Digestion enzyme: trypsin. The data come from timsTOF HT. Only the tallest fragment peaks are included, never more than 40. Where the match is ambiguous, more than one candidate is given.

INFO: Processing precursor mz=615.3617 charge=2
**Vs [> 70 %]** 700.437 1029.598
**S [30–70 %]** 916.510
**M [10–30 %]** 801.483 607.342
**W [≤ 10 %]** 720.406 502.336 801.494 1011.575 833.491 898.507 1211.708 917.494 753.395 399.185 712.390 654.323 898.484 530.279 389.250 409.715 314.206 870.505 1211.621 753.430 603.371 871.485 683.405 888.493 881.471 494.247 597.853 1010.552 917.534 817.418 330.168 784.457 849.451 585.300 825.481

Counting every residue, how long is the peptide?
It has 11 residues.

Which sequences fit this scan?
SILN[Deamidated]TPTLTIR 99%

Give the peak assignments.
314.206 b3, 330.168 LN[Deamidated]T internal, 389.250 y3, 502.336 y4, 530.279 b5, 683.405 y6-NH3, 700.437 y6, 784.457 y7-NH3, 801.483 y7, 898.507 y8-H2O, 916.510 y8, 1011.575 y9-H2O, 1029.598 y9

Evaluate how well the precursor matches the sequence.
Error in ppm: +5.0 (calculated m/z 615.3586).

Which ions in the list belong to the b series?
b3 and b5.

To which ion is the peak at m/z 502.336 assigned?
The peak at m/z 502.336 is the ion y4, which here means the last 4 residues (LTIR), charge 1+.